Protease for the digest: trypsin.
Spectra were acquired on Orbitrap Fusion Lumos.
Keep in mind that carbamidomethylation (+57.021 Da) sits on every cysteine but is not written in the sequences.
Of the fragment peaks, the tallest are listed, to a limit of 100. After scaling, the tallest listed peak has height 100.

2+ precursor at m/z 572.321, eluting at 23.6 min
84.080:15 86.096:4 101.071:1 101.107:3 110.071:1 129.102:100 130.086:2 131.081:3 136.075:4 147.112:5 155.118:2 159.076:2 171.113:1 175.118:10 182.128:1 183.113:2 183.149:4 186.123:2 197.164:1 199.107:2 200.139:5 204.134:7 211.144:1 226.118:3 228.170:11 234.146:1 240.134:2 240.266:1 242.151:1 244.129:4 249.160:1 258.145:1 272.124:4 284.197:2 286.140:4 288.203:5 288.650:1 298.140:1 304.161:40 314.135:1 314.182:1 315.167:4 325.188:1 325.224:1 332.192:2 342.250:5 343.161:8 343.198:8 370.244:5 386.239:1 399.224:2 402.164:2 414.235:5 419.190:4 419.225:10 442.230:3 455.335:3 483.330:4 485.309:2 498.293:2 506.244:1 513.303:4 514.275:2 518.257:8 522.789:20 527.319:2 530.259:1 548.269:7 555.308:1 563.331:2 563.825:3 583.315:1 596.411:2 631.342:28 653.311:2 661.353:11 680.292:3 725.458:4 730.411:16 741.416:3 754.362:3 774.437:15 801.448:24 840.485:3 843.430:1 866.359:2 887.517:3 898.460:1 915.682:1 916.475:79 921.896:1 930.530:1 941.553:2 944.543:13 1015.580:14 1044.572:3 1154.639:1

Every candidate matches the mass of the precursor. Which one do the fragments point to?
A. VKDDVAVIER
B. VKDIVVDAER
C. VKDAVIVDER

C.

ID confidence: 0.99
Ions assigned: 175.118 (y1), 304.161 (y2), 419.190 (y3), 518.257 (y4), 631.342 (y5), 730.411 (y6), 801.448 (y7), 916.475 (y8), 1044.572 (y9), 522.789 (y9++), 228.170 (b2), 343.198 (b3), 414.235 (b4), 513.303 (b5), 725.458 (b7), 840.485 (b8), 402.164 (y3-NH3), 898.460 (y8-H2O), 514.275 (y9-NH3++), 211.144 (b2-NH3), 325.188 (b3-H2O), 386.239 (a4), 485.309 (a5), 171.113 (internal AV), 244.129 (internal KD), 284.197 (internal AVI), 286.140 (internal DAV), 315.167 (internal KDA), 399.224 (internal DAVI), 84.080 (imm K-NH3), 86.096 (imm L/I), 101.107 (imm K)
Apparently also in the isolation window: KAGIILESQGK, charge 2, m/z 572.34; its peaks: 147.112 (y1), 200.139 (b2), 204.134 (y2), 332.192 (y3), 370.244 (b4), 419.225 (y4), 483.330 (b5), 548.269 (y5), 596.411 (b6), 661.353 (y6), 774.437 (y7), 887.517 (y8), 944.543 (y9), 1015.580 (y10)